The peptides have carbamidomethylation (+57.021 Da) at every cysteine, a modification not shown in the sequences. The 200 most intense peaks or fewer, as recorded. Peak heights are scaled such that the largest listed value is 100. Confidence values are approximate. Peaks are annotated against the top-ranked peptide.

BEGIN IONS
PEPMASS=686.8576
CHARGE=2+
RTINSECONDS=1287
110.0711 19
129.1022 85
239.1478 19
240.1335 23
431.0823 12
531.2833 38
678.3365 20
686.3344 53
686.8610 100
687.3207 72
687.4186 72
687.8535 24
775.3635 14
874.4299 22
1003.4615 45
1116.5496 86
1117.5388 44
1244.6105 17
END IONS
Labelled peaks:
- 531.2833: y(4)
- 775.3635: y(6) +ED
- 874.4299: y(7) +V
- 1003.4615: y(8) +E
- 1116.5496: y(9) +I
- 1244.6105: y(10) +Q
- 239.1478: b(2)-H2O
- 240.1335: b(2)-NH3
- 678.3365: precursor-NH3^2
Top candidate: KQIEVEDQEVR
Assignment confidence: very strong
Mods: none; Chemical formula: C57H97N17O22; Calculated monoisotopic mass: 1371.6994 Da; Mass error: +0.9 ppm; Share of listed intensity explained: 37%; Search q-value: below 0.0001; From protein: Band 7 domain-containing protein (A0A7M7H8W5); Residues: 266-276

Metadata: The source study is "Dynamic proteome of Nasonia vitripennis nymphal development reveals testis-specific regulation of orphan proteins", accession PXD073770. Species sampled: Nasonia vitripennis. The proteins were cleaved with trypsin. Acquisition was done on Q Exactive HF.